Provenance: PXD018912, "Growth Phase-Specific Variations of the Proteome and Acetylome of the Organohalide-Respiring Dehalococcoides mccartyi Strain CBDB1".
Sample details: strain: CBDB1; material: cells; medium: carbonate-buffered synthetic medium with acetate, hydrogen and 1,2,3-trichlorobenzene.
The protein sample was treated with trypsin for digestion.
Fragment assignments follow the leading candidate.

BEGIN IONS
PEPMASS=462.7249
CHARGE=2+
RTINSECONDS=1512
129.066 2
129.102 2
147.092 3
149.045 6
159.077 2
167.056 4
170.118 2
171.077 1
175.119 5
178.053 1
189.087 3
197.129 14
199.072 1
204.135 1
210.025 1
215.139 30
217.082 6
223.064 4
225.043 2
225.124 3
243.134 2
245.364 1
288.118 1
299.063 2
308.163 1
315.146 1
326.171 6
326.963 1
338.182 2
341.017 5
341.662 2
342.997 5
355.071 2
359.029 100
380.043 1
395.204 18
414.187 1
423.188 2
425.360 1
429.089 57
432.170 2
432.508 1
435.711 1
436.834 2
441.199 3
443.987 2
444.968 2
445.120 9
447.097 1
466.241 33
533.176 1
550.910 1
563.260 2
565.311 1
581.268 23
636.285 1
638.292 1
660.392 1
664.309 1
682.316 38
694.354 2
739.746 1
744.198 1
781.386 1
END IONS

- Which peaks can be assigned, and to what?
  y1 (175.119); y2 (338.182); y3 (395.204); y4 (466.241); y5 (581.268); y6 (682.316); y6^2+ (341.662); b2 (243.134); y5-H2O (563.260); y6-H2O (664.309); b2-H2O (225.124); b3-H2O (326.171); b4-H2O (441.199); a2 (215.139); internal TDA (288.118)

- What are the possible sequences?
  EITDAGYR, probability 99%

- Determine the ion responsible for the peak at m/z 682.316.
  Peak at m/z 682.316, assigned y6: the last 6 residues (TDAGYR), charge 1+.